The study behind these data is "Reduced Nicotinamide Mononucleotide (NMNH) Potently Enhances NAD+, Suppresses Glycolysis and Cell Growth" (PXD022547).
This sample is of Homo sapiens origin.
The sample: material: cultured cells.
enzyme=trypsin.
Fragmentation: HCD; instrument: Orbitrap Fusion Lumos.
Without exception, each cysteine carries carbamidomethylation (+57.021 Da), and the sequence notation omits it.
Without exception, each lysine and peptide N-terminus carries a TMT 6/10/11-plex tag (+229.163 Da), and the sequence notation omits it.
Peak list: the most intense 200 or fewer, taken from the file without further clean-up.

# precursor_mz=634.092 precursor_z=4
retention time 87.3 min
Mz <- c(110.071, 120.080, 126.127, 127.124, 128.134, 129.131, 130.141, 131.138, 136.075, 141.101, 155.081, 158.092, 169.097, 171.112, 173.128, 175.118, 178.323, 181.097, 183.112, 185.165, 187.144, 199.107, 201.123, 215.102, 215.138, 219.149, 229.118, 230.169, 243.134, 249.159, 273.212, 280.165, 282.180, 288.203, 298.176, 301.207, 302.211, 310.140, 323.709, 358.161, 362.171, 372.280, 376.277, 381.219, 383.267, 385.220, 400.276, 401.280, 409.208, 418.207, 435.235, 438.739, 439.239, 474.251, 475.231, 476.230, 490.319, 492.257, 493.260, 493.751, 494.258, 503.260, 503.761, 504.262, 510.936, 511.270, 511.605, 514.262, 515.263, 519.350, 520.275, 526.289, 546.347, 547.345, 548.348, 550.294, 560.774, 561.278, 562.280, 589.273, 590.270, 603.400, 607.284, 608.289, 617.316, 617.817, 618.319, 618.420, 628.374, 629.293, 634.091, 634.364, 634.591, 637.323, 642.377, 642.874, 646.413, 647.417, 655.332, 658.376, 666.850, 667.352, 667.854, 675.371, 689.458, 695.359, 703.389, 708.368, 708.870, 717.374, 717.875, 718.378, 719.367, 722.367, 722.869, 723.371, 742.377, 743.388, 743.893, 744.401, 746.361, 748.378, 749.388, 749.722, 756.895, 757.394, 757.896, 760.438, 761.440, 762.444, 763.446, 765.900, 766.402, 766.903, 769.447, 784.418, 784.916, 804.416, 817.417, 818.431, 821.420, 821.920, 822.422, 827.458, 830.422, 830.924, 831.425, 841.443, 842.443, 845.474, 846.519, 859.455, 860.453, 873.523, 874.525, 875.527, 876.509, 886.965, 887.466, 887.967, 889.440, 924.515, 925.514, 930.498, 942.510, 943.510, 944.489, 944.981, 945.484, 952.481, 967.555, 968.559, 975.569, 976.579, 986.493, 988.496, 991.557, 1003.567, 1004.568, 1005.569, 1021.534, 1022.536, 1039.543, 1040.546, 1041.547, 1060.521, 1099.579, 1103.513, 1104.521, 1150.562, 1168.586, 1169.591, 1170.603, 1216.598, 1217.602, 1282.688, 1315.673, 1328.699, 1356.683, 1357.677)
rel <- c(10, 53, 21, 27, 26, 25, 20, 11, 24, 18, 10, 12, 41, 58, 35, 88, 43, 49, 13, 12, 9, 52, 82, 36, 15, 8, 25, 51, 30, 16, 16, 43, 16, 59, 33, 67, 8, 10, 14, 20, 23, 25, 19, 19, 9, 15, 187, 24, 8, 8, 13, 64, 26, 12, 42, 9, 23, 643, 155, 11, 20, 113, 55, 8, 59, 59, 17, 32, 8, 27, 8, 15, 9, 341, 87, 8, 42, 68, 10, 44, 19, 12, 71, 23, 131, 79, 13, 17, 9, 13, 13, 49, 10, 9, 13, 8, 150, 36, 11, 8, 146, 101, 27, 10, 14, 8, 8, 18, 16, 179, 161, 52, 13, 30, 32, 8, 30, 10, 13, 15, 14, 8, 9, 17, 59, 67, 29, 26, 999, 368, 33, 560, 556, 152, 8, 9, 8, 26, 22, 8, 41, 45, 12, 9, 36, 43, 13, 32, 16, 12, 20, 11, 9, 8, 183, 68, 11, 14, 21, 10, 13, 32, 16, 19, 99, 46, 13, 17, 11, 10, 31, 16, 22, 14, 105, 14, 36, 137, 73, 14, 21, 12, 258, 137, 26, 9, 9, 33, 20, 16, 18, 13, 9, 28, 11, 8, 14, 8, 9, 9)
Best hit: AVFVDLEPTVIDEIRN[+0.9840]GPYR
Confidence in the match: 0.99
Next best: n/a
Mods: deamidation on N16; Theoretical neutral mass: 2532.3427 Da; Cleavages seen: 17 of 19; Protein match: Tubulin alpha-4A chain (TUBA4A, P68366); Protein positions: 65-84
Assignments:
immonium F: 120.080
tag reporter: 126.127
tag reporter: 127.124
tag reporter: 128.134
tag reporter: 129.131
tag reporter: 130.141
tag reporter: 131.138
immonium Y: 136.075
internal GP: 155.081
y1-NH3: 158.092
internal PT-CO: 171.112
internal TV-CO: 173.128
y1: 175.118
internal PT-H2O: 181.097
internal TV-H2O: 183.112
internal PT: 199.107
internal TV: 201.123
internal VD: 215.102
internal LE-CO: 215.138
internal DL: 229.118
whole tag: 230.169
internal LE: 243.134
a1: 273.212
internal PTV-H2O: 280.165
internal PTV: 298.176
b1: 301.207
b1 isotope: 302.211
internal DLE: 358.161
internal FVD: 362.171
a2: 372.280
internal IRN[+0.9840]: 385.220
b2: 400.276
b2 isotope: 401.280
y3-NH3: 418.207
y3: 435.235
y7^2: 438.739
y7^2 isotope: 439.239
y4-NH3: 475.231
y4-NH3 isotope: 476.230
y4: 492.257
y4 isotope: 493.260
y8^2: 503.260
y8^2 isotope: 503.761
y8^2 2nd isotope: 504.262
y13^3: 510.936
y13^3 isotope: 511.270
y13^3 2nd isotope: 511.605
internal DEIR: 514.262
internal DEIR isotope: 515.263
a3: 519.350
internal PTVID: 526.289
b3: 547.345
b3 isotope: 548.348
y9^2: 560.774
y5: 607.284
y5 isotope: 608.289
y10^2: 617.316
y10^2 isotope: 617.817
y10^2 2nd isotope: 618.319
a4: 618.420
parent^4: 634.091
b4: 646.413
b4 isotope: 647.417
internal PTVIDE: 655.332
y11^2: 666.850
y11^2 isotope: 667.352
y11^2 2nd isotope: 667.854
y12-H2O^2: 708.368
y12-H2O^2 isotope: 708.870
y12^2: 717.374
y12^2 isotope: 717.875
y12^2 2nd isotope: 718.378
y6-NH3: 746.361
y13-H2O^2: 756.895
y13-NH3^2: 757.394
y13-NH3^2 isotope: 757.896
b5: 761.440
b5 isotope: 762.444
b5 2nd isotope: 763.446
y13^2: 765.900
y13^2 isotope: 766.402
y13^2 2nd isotope: 766.903
y14-H2O^2: 821.420
y14-H2O^2 isotope: 821.920
y14-H2O^2 2nd isotope: 822.422
y14^2: 830.422
y14^2 isotope: 830.924
y14^2 2nd isotope: 831.425
b6: 874.525
b6 isotope: 875.527
y15^2: 886.965
y15^2 isotope: 887.466
y15^2 2nd isotope: 887.967
a7: 975.569
a7 isotope: 976.579
b7: 1003.567
b7 isotope: 1004.568
b7 2nd isotope: 1005.569
y9-NH3: 1103.513
y9-NH3 isotope: 1104.521
y10-NH3: 1216.598
y10-NH3 isotope: 1217.602
y11-NH3: 1315.673